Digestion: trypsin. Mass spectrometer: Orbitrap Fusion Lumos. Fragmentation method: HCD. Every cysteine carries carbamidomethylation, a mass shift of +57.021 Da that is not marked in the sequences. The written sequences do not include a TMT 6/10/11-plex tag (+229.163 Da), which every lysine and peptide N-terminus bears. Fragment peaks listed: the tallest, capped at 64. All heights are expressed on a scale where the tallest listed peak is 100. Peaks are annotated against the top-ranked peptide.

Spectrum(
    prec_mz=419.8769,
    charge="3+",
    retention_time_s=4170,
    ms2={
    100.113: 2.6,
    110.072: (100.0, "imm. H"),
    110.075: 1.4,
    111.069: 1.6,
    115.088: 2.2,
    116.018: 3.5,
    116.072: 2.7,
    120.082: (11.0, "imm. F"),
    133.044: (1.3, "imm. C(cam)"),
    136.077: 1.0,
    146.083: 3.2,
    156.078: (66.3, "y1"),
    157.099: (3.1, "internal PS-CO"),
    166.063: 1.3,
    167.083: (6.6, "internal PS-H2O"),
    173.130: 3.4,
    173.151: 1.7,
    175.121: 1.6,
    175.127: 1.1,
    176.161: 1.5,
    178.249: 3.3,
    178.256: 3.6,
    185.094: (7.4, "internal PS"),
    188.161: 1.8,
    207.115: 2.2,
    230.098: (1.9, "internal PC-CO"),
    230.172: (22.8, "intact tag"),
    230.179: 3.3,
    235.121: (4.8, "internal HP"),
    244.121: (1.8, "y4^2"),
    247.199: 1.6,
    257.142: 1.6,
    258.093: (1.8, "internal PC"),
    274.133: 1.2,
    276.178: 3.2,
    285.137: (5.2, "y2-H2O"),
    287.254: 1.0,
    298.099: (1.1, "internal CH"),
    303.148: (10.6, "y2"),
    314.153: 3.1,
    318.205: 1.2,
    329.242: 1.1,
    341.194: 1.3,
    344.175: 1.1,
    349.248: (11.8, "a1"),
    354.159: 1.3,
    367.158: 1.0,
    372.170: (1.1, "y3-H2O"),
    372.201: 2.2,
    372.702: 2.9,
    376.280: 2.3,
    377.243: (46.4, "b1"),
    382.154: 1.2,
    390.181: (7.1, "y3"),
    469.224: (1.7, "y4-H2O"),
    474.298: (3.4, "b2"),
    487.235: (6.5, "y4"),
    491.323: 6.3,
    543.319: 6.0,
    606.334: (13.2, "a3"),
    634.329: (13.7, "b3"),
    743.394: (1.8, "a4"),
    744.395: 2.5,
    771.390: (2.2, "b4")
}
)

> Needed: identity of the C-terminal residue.
Histidine, i.e. H.

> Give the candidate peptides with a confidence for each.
{"FPCHPSFH": "99%"}

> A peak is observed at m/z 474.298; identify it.
m/z 474.298 represents b2, namely the first 2 residues (FP), charge 1+.

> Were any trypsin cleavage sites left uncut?
Zero.

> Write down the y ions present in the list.
y1, y2, y3 and y4.